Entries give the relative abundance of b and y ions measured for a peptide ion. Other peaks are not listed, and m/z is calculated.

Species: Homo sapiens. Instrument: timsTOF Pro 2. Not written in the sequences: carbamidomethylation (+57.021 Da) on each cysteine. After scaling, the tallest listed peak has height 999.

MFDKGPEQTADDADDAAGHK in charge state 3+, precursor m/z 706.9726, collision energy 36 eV
279.116=706 b2
483.267=449 y5
507.710=999 y10^2
517.734=477 b9^2
522.238=449 b4
657.781=907 y13^2
676.312=513 b6
713.321=605 y7
784.358=275 y8
805.355=568 b7
899.385=541 y9
918.373=632 b18^2
933.413=486 b8
994.435=504 y19^2
1014.412=532 y10
1085.449=559 y11

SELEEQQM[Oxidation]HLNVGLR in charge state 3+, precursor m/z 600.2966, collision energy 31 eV
217.082=403 b2
330.166=125 b3
345.224=211 y3
444.293=653 y4
459.209=351 b4
478.261=543 y8^2
542.290=437 y9^2
558.336=221 y5
606.319=581 y10^2
670.841=418 y11^2
671.420=235 y6
716.310=298 b6
735.362=577 y12^2
791.904=999 y13^2
808.479=226 y7
856.425=346 y14^2
955.514=235 y8
1083.573=77 y9

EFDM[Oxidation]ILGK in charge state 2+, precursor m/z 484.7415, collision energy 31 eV
317.218=446 y3
392.145=572 b3
430.302=388 y4
577.338=727 y5
692.365=999 y6
839.433=475 y7

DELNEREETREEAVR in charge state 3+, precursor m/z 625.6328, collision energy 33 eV
345.224=325 y3
430.733=999 y7^2
474.267=355 y4
495.254=517 y8^2
559.775=228 y9^2
601.246=345 b5
603.310=289 y5
636.794=426 b10^2
759.369=289 y12^2
801.356=416 b13^2
850.890=553 b14^2
886.390=284 b7
1015.433=538 b8

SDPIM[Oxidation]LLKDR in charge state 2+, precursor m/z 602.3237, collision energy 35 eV
413.203=611 b4
531.325=642 y4
560.238=714 b5
644.409=999 y5
791.444=523 y6
904.528=270 y7

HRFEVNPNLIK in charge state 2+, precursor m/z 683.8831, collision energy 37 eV
260.197=544 y2
570.278=411 b4
698.420=999 y6
880.442=366 b7
994.485=266 b8
1107.569=843 b9
1220.653=688 b10

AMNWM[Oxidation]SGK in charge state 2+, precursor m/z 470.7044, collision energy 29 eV
204.134=456 y2
291.166=360 y3
317.128=283 b3
438.202=360 y4
624.281=764 y5
650.242=245 b5
738.324=999 y6
869.364=235 y7